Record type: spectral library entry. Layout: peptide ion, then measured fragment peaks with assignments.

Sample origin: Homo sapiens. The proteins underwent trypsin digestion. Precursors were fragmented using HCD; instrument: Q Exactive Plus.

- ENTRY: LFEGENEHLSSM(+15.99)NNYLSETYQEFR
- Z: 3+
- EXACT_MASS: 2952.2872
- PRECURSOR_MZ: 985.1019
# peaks
110.072, 46 [imm. H] | 117.721, 51 | 120.081, 481 [imm. F] | 136.076, 211 [imm. Y] | 175.119, 131 [y1] | 229.093, 47 [internal-NN] | 233.165, 668 [a2] | 249.123, 53 [internal-FE-CO] | 249.159, 35 | 261.160, 330 [b2] |
277.117, 78 [internal-FE] | 322.188, 196 [y2] | 390.202, 38 [b3] | 451.229, 101 [y3] | 579.288, 156 [y4] | 680.297, 56 | 696.263, 43 | 742.352, 194 [y5] | 801.330, 39 | 809.336, 62 |
810.342, 64 | 843.402, 349 [y6] | 891.374, 47 [b15²⁺] | 928.409, 35 | 954.421, 35 | 956.412, 77 [b8] | 972.444, 219 [y7] | 1041.472, 77 [y8-H2O] | 1042.463, 48 | 1043.435, 48 |
1059.474, 1000 [y8] | 1069.481, 67 | 1154.548, 48 [y9-H2O] | 1155.536, 37 [y9-NH3] | 1156.536, 75 [b10] | 1157.524, 41 | 1172.559, 538 [y9] | 1229.461, 34 | 1244.491, 35 | 1335.624, 153 [y10]
Est. probability: 0.99